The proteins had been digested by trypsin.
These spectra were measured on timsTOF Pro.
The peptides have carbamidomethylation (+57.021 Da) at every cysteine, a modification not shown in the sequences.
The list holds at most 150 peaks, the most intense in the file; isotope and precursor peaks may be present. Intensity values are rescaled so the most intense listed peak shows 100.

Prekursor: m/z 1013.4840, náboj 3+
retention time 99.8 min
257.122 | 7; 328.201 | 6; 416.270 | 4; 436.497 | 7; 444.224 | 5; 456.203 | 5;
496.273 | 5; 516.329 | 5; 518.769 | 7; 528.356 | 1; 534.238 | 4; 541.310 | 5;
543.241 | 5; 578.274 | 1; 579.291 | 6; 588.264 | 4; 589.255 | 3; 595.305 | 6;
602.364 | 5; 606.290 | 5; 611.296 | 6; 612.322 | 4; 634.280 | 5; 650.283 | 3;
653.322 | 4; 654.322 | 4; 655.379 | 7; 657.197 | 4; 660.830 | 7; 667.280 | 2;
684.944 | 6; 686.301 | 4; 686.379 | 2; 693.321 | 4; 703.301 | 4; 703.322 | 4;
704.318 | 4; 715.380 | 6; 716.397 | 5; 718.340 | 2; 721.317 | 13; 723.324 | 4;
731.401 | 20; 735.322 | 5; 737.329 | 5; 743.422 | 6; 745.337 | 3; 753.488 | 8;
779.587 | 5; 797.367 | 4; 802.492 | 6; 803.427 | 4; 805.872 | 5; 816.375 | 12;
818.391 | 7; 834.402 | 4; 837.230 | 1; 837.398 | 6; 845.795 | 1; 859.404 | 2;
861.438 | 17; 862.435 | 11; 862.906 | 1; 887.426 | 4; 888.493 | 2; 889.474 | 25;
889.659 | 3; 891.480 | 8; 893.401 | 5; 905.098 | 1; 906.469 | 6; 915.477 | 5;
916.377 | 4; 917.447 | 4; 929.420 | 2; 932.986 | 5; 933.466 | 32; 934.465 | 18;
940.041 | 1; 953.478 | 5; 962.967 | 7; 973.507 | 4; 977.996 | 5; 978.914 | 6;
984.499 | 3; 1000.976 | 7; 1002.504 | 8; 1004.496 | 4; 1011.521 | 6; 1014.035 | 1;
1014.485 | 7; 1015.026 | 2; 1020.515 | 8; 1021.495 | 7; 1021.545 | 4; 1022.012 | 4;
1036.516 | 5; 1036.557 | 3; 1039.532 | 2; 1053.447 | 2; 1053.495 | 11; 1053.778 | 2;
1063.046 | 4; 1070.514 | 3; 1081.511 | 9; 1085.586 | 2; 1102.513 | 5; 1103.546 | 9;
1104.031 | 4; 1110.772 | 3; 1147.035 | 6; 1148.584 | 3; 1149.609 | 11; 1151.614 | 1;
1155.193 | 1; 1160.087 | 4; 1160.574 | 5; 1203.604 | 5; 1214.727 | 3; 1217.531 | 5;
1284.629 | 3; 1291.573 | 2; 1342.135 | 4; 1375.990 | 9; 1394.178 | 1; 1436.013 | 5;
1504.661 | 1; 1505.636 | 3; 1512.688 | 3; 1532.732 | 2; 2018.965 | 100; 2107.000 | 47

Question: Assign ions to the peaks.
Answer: 602.36 = y5; 731.40 = y6; 889.47 = y8; 1036.52 = y9; 518.77 = y9++; 1149.61 = y10; 805.87 = y13++; 2018.97 = y17; 1053.50 = y18++; 1284.63 = y22++; 1342.14 = y23++; 257.12 = b3; 634.28 = b6; 721.32 = b7; 834.40 = b8; 933.47 = b9; 1020.52 = b10; 797.37 = y13-NH3++; 1000.98 = y17-H2O++; 703.30 = b7-H2O; 816.38 = b8-H2O; 1002.50 = b10-H2O; 606.29 = a6; 693.32 = a7; 534.24 = int(WLM[+15.9949]S); 934.47 = b9 iso1

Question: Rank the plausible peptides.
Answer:
#1 ANAVDYSIVSPPTLDCWLM[+15.9949]SAESVLQR (confidence 0.90)

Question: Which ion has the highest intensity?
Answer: Ion y17 is the peak at m/z 2018.965: the last 17 residues (PPTLDCWLMSAESVLQR), charge 1+.

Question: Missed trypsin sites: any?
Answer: No missed sites.

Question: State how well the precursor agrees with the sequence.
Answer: The expected m/z is 1013.4914, making the error -7.3 ppm.

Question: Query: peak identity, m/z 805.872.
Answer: mz=805.872; ion=y13++; description=the last 13 residues (DCWLMSAESVLQR), charge 2+